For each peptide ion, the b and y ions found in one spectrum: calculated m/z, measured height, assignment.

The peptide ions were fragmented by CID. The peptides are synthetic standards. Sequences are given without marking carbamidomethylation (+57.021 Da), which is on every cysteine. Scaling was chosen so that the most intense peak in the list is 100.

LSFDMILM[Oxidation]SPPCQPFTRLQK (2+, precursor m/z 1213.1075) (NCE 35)
  388.255	1 [y3]
  463.219	5 [b4]
  544.357	3 [y4]
  594.259	4 [b5]
  645.404	5 [y5]
  686.364	6 [y11 2+]
  707.343	6 [b6]
  729.880	1 [y12 2+]
  792.473	3 [y6]
  803.397	2 [y13 2+]
  820.427	4 [b7]
  859.939	7 [y14 2+]
  889.525	34 [y7]
  916.482	5 [y15 2+]
  967.463	5 [b8]
  982.002	32 [y16 2+]
  1017.584	6 [y8]
  1019.483	3 [b17 2+]
  1039.515	7 [y17 2+]
  1054.495	5 [b9]
  1076.025	2 [b18 2+]
  1113.049	9 [y18 2+]
  1140.055	5 [b19 2+]
  1151.547	4 [b10]
  1156.565	3 [y19 2+]
  1177.615	6 [y9]
  1274.667	12 [y10]
  1371.720	100 [y11]
  1408.631	2 [b12]
  1458.752	42 [y12]
  1536.690	5 [b13]
  1605.788	15 [y13]
  1718.872	14 [y14]
  1780.811	2 [b15]
  1831.956	2 [y15]

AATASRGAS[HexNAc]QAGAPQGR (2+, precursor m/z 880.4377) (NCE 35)
  360.199	8 [y3]
  402.198	1 [b5]
  457.252	69 [y4]
  528.289	13 [y5]
  552.768	1 [b10 2+]
  558.299	29 [b6]
  573.281	2 [y10 2+]
  585.310	34 [y6]
  615.321	6 [b7]
  656.347	24 [y7]
  679.842	3 [y12 2+]
  686.358	10 [b8]
  723.358	12 [y13 2+]
  758.877	33 [y14 2+]
  784.406	18 [y8]
  793.382	4 [b16 2+]
  809.401	15 [y15 2+]
  844.919	13 [y16 2+]
  976.469	4 [b9]
  1074.517	11 [y9]
  1104.528	10 [b10]
  1145.555	12 [y10]
  1175.565	15 [b11]
  1202.576	100 [y11]
  1232.587	15 [b12]
  1303.624	53 [b13]
  1358.677	2 [y12]
  1400.676	16 [b14]
  1528.735	5 [b15]
  1585.756	38 [b16]

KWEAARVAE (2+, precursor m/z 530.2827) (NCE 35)
  315.182	6 [b2]
  371.703	2 [b6 2+]
  421.238	5 [b7 2+]
  444.224	5 [b3]
  456.756	21 [b8 2+]
  466.235	10 [y8 2+]
  474.267	4 [y4]
  515.261	2 [b4]
  545.304	9 [y5]
  586.298	1 [b5]
  616.341	31 [y6]
  742.399	2 [b6]
  745.384	66 [y7]
  841.468	1 [b7]
  912.505	2 [b8]
  931.463	100 [y8]

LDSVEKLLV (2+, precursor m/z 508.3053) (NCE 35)
  229.118	39 [b2]
  231.170	20 [y2]
  316.150	11 [b3]
  344.254	2 [y3]
  393.224	11 [b7 2+]
  394.250	11 [y7 2+]
  415.219	9 [b4]
  449.766	57 [b8 2+]
  451.763	9 [y8 2+]
  472.349	18 [y4]
  544.261	11 [b5]
  601.392	57 [y5]
  672.356	7 [b6]
  700.460	16 [y6]
  785.440	57 [b7]
  787.492	82 [y7]
  898.524	100 [b8]
  902.519	9 [y8]

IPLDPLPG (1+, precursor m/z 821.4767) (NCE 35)
  324.228	7 [b3]
  383.229	8 [y4]
  439.255	32 [b4]
  498.256	4 [y5]
  536.308	20 [b5]
  649.392	100 [b6]
  708.393	11 [y7]
  746.445	2 [b7]

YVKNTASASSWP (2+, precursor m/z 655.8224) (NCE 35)
  263.139	6 [b2]
  302.150	12 [y2]
  339.184	6 [b6 2+]
  382.701	1 [b7 2+]
  389.182	4 [y3]
  391.234	3 [b3]
  461.735	3 [b9 2+]
  476.214	13 [y4]
  505.277	6 [b4]
  524.757	6 [y10 2+]
  547.251	15 [y5]
  574.291	7 [y11 2+]
  598.291	64 [b11 2+]
  606.325	9 [b5]
  634.283	21 [y6]
  677.362	18 [b6]
  705.320	3 [y7]
  764.394	12 [b7]
  806.368	3 [y8]
  835.431	42 [b8]
  920.411	3 [y9]
  922.463	16 [b9]
  1009.495	33 [b10]
  1048.506	19 [y10]
  1195.574	100 [b11]

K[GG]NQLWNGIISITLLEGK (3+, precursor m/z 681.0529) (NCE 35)
  204.134	7 [y2]
  299.669	1 [b4 2+]
  333.177	25 [y3]
  357.188	3 [b2]
  387.242	3 [y7 2+]
  392.709	2 [b5 2+]
  430.758	2 [y8 2+]
  446.261	31 [y4]
  449.730	3 [b6 2+]
  478.241	16 [b7 2+]
  485.247	5 [b3]
  487.300	38 [y9 2+]
  534.783	83 [b8 2+]
  543.842	8 [y10 2+]
  559.345	35 [y5]
  572.353	2 [y11 2+]
  591.325	38 [b9 2+]
  598.331	14 [b4]
  629.374	4 [y12 2+]
  634.841	37 [b10 2+]
  660.393	82 [y6]
  691.383	4 [b11 2+]
  722.414	6 [y13 2+]
  741.907	28 [b12 2+]
  773.477	41 [y7]
  778.956	3 [y14 2+]
  784.410	21 [b5]
  798.449	27 [b13 2+]
  842.985	5 [y15 2+]
  854.991	48 [b14 2+]
  860.509	94 [y8]
  898.453	7 [b6]
  900.007	8 [y16 2+]
  919.512	39 [b15 2+]
  948.023	8 [b16 2+]
  955.474	18 [b7]
  973.593	100 [y9]
  1068.558	24 [b8]
  1086.677	3 [y10]
  1143.698	5 [y11]
  1181.643	3 [b9]

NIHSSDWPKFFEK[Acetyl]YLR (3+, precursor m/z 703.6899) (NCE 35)
  226.616	2 [b4 2+]
  228.134	2 [b2]
  365.193	6 [b3]
  451.266	2 [y3]
  452.225	3 [b4]
  469.212	2 [b8 2+]
  522.779	6 [y7 2+]
  533.259	1 [b9 2+]
  586.827	8 [y8 2+]
  606.793	6 [b10 2+]
  621.372	11 [y4]
  635.353	14 [y9 2+]
  654.284	18 [b6]
  680.328	4 [b11 2+]
  728.393	38 [y10 2+]
  744.849	2 [b12 2+]
  750.414	7 [y5]
  785.906	6 [y11 2+]
  829.422	17 [y12 2+]
  840.363	10 [b7]
  872.938	74 [y13 2+]
  897.483	14 [y6]
  911.433	1 [b14 2+]
  941.468	100 [y14 2+]
  967.975	1 [b15 2+]
  998.010	1 [y15 2+]
  1044.551	16 [y7]
  1065.511	2 [b9]
  1172.646	2 [y8]
  1269.699	2 [y9]

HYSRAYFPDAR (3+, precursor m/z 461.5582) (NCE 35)
  175.119	3 [y1]
  229.622	4 [y4 2+]
  246.156	72 [y2]
  272.635	5 [b4 2+]
  301.130	7 [b2]
  389.685	4 [b6 2+]
  541.773	10 [y9 2+]
  569.259	100 [b9 2+]
  605.304	3 [y5]
  623.304	20 [y10 2+]
  778.363	2 [b6]
  925.432	3 [b7]

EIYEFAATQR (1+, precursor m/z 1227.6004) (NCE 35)
  404.225	2 [y3]
  406.197	3 [b3]
  475.262	11 [y4]
  535.240	8 [b4]
  546.299	7 [y5]
  682.308	5 [b5]
  693.368	100 [y6]
  753.345	12 [b6]
  822.410	8 [y7]
  824.383	6 [b7]
  925.430	4 [b8]
  985.474	11 [y8]
  1053.489	3 [b9]
  1098.558	83 [y9]

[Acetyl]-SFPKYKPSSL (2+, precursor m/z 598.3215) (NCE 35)
  219.134	2 [y2]
  277.118	2 [b2]
  306.166	1 [y3]
  374.171	2 [b3]
  403.219	26 [y4]
  411.740	5 [y7 2+]
  445.742	7 [b7 2+]
  460.266	100 [y8 2+]
  489.258	1 [b8 2+]
  502.266	4 [b4]
  531.314	10 [y5]
  532.774	5 [b9 2+]
  533.800	33 [y9 2+]
  665.329	15 [b5]
  694.377	29 [y6]
  793.424	19 [b6]
  822.472	13 [y7]
  919.525	34 [y8]
  977.509	2 [b8]